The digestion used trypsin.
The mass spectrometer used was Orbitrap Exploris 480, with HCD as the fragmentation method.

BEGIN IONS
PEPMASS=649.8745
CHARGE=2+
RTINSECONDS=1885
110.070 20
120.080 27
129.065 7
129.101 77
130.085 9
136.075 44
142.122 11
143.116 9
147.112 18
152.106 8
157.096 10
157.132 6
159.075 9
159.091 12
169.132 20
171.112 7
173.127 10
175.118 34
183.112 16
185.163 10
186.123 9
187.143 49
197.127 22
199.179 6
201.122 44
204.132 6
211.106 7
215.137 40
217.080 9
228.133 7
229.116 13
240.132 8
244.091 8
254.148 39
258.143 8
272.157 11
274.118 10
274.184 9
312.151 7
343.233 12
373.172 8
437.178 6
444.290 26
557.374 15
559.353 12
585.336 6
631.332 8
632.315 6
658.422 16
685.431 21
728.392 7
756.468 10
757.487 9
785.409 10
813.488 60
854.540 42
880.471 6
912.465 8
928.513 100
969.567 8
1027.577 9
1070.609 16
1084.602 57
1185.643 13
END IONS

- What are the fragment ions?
  175.118 (y(1)), 559.353 (y(5)), 658.422 (y(6)), 757.487 (y(7)), 854.540 (y(8)), 969.567 (y(9)), 1070.609 (y(10)), 229.116 (b(2)), 211.106 (b(2)-H2O), 312.151 (b(3)-H2O), 201.122 (a(2))

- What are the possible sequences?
  - EVTDPVVVATIR | strong

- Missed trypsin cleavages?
  There are none.

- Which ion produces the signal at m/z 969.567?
  The ion y(9) accounts for m/z 969.567: the last 9 residues (DPVVVATIR), charge 1+.